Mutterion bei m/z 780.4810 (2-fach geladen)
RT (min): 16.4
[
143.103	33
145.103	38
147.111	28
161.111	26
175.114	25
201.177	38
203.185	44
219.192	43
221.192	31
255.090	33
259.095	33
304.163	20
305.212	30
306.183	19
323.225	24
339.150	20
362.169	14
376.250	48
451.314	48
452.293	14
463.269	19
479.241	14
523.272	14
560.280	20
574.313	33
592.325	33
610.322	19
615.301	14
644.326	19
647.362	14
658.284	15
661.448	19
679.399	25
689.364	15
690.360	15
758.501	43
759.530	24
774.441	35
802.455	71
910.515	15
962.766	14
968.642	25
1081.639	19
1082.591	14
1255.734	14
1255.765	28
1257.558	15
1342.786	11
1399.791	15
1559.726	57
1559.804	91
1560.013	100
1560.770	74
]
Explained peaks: y1 +K[iTRAQ8plex] = 451.31, y3 +PL = 661.45, y4 +P = 758.50, y6 +PL = 968.64, b1 +[iTRAQ8plex]-A = 376.25, b3 +SE = 592.33, b4 +P = 689.36, b5 +L = 802.46, b3-H2O = 574.31, tag ion = 305.21
Match: [iTRAQ8plex]-ASEPLPPLK[iTRAQ8plex] (99%)
Modified residues: an iTRAQ 8-plex tag on the N-terminus and an iTRAQ 8-plex tag on K9 | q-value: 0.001 | Measured neutral mass: 1558.947 Da

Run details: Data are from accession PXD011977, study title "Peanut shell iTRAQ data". Biological source: Arachis hypogaea. Sample conditions: run type: fraction series; material: shell; extract: high-pH reversed-phase peptide fraction; itraq channels: mixed treatment conditions. The digestion used trypsin. Instrument | TripleTOF 5600.